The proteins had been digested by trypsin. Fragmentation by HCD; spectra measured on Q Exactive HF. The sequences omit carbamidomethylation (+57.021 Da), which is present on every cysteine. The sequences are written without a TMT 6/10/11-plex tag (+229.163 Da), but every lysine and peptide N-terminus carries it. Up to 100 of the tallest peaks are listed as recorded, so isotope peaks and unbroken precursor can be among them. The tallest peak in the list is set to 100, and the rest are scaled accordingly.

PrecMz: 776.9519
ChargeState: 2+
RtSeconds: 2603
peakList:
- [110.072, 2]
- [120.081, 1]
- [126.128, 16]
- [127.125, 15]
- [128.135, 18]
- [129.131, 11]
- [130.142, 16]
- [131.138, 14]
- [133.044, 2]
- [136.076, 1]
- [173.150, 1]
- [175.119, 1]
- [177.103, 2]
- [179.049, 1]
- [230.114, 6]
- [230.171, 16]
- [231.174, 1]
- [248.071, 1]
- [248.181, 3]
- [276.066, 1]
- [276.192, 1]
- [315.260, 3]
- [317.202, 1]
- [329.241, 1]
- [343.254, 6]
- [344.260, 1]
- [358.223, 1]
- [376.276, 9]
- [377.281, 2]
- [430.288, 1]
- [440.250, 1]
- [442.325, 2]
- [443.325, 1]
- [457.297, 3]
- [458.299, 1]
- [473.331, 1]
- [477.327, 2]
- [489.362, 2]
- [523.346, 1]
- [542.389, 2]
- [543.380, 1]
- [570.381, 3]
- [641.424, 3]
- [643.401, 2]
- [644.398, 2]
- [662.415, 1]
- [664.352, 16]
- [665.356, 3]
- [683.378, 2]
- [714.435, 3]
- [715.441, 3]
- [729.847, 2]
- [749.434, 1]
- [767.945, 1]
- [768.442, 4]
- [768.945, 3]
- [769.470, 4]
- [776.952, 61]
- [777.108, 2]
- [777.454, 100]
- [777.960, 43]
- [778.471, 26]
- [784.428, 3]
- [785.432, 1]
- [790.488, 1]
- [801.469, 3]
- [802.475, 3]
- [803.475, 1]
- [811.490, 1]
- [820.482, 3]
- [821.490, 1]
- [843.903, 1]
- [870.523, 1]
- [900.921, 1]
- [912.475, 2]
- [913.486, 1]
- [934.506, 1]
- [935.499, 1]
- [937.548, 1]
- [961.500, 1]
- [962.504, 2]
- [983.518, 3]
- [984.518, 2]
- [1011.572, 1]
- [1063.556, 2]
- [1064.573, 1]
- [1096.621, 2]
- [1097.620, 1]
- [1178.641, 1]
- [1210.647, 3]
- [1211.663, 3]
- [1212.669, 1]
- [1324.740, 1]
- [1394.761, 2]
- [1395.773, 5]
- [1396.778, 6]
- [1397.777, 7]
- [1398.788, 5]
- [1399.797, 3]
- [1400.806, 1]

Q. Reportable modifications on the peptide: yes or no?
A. No.

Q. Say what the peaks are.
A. y1 +K 376.276, y2 +F 523.346, y3 +C 683.378, y4 +T 784.428, y5 +Q 912.475, y6 +A 983.518, y7 +L 1096.621, y8 +N 1210.647, b1 +L 343.254, b2 +N 457.297, b3 +L 570.381, b4 +A 641.424, b5 +Q 769.470, b6 +T 870.523, a1 315.260, a3 542.389, prec-18^2 767.945, prec-17^2 768.442, prec^2 776.952, immonium F 120.081, immonium C(cam) 133.044, whole tag 230.171, reporter 126.128, reporter 127.125, reporter 128.135, reporter 129.131, reporter 130.142, reporter 131.138, whole tag M+1 231.174, b1 M+1 344.260, y1 M+1 377.281, b2 M+1 458.299, prec-17^2 M+1 768.945, prec^2 M+1 777.454, prec^2 M+2 777.960, y4 M+1 785.432, y5 M+1 913.486, y6 M+1 984.518, y7 M+1 1097.620

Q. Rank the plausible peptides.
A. LNLAQTCFK (0.99)

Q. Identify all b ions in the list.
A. b1, b2, b3, b4, b5 and b6.

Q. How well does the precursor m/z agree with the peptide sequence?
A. With a calculated m/z of 776.9497, the error comes to +2.8 ppm.